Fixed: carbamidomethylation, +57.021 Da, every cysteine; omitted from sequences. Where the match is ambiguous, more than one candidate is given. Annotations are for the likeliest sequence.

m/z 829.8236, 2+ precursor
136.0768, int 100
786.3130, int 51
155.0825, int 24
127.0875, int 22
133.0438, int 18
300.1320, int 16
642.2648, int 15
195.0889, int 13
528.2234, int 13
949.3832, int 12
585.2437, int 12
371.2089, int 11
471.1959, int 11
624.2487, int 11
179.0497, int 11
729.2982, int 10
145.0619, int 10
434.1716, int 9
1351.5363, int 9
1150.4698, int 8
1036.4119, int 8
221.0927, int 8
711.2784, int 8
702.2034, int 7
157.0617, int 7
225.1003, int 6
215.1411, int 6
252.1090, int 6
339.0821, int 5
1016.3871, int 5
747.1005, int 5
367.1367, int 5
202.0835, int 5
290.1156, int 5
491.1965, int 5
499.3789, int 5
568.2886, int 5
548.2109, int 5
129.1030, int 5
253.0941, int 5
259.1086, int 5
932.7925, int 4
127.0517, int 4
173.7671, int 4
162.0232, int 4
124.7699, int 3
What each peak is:
- y13++, 729.2982
- y15++, 786.3130
- b2+, 145.0619
- b3+, 202.0835
- y9-H2O++, 548.2109
- b2-H2O+, 127.0517
Possible sequences: {"SGGSGAEETSTM(ox)EEDR": "uncertain"}

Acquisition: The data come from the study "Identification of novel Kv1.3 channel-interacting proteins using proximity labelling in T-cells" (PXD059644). In terms of species, the sample is from Homo sapiens. Conditions of this sample: strain: Jurkat clone E6-1; material: cells; medium: RPMI-1640 with 10% FBS. Digestion was done with trypsin. Acquired on Q Exactive. Note that fragments of known charge are reported as if singly charged.